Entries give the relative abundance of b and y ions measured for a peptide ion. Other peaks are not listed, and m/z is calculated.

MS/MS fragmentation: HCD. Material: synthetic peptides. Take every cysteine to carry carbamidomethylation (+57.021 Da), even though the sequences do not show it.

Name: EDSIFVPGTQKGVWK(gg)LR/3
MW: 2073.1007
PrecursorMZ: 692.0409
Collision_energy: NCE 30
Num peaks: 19
175.119 2 y(1)
245.077 5 b(2)
288.203 1 y(2)
332.109 6 b(3)
445.193 2 b(4)
500.806 1 y(7)²⁺
530.341 2 y(3)
615.359 2 y(9)²⁺
643.870 3 y(10)²⁺
692.396 100 y(11)²⁺
716.420 5 y(4)
741.931 12 y(12)²⁺
815.465 11 y(13)²⁺
872.007 1 y(14)²⁺
872.510 13 y(6)
915.523 2 y(15)²⁺
1000.605 4 y(7)
1128.664 1 y(8)
1383.786 3 y(11)

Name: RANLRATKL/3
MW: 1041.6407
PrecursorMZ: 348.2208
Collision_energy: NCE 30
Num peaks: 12
132.102 31 y(1)
228.146 4 b(2)
260.197 3 y(2)
306.190 22 b(5)²⁺
341.709 9 b(6)²⁺
342.188 10 b(3)
392.233 46 b(7)²⁺
432.282 2 y(4)
443.777 3 y(8)²⁺
455.272 9 b(4)
456.280 100 b(8)²⁺
783.458 2 b(7)

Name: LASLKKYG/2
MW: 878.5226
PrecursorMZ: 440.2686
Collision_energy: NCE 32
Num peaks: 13
185.128 84 b(2)
239.103 21 y(2)
272.160 18 b(3)
304.692 15 y(5)²⁺
348.208 100 y(6)²⁺
367.198 81 y(3)
383.727 93 y(7)²⁺
402.753 5 b(7)²⁺
495.293 70 y(4)
608.377 21 y(5)
641.434 3 b(6)
695.409 73 y(6)
766.446 65 y(7)

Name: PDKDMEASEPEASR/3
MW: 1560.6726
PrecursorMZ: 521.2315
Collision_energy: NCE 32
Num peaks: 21
175.119 4 y(1)
213.087 3 b(2)
262.151 3 y(2)
280.145 47 y(5)²⁺
333.188 16 y(3)
341.182 3 b(3)
358.650 2 b(6)²⁺
394.168 5 b(7)²⁺
437.684 4 b(8)²⁺
456.209 4 b(4)
462.231 16 y(4)
502.205 3 b(9)²⁺
559.283 100 y(5)
587.249 3 b(5)
688.326 7 y(6)
716.292 6 b(6)
775.358 11 y(7)
787.329 6 b(7)
846.395 4 y(8)
874.361 5 b(8)
1003.404 3 b(9)

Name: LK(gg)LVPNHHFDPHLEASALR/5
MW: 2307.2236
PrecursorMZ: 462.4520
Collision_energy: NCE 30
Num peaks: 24
175.119 6 y(1)
288.203 5 y(2)
356.229 17 b(2)
359.240 5 y(3)
446.272 6 y(4)
448.751 31 y(8)²⁺
469.313 26 b(3)
497.277 100 y(9)²⁺
510.592 1 y(13)³⁺
517.309 14 y(5)
548.606 1 y(14)³⁺
554.791 1 y(10)²⁺
568.382 2 b(4)
580.957 7 y(15)³⁺
628.325 4 y(11)²⁺
646.352 28 y(6)
658.349 3 b(10)²⁺
696.855 7 y(12)²⁺
759.436 39 y(7)
765.384 3 y(13)²⁺
870.932 1 y(15)²⁺
896.495 3 y(8)
993.548 4 y(9)
1108.575 1 y(10)

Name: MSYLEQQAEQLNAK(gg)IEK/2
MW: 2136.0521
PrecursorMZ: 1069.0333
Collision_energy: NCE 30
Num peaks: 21
147.113 17 y(1)
219.080 15 b(2)
276.155 29 y(2)
382.143 95 b(3)
389.239 40 y(3)
495.227 30 b(4)
624.270 22 b(5)
631.377 52 y(4)
702.414 43 y(5)
752.328 19 b(6)
816.457 80 y(6)
878.465 6 y(14)²⁺
880.387 17 b(7)
929.541 60 y(7)
951.424 16 b(8)
1057.600 44 y(8)
1186.643 66 y(9)
1257.680 100 y(10)
1385.738 34 y(11)
1513.797 24 y(12)
1642.839 29 y(13)

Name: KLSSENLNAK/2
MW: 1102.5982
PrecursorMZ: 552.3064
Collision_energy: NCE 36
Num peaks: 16
147.113 27 y(1)
218.150 22 y(2)
242.186 13 b(2)
329.218 2 b(3)
332.193 31 y(3)
445.277 15 y(4)
545.293 4 b(5)
559.320 18 y(5)
659.336 13 b(6)
688.362 9 y(6)
772.420 9 b(7)
775.394 20 y(7)
862.427 100 y(8)
886.463 7 b(8)
957.500 7 b(9)
975.511 38 y(9)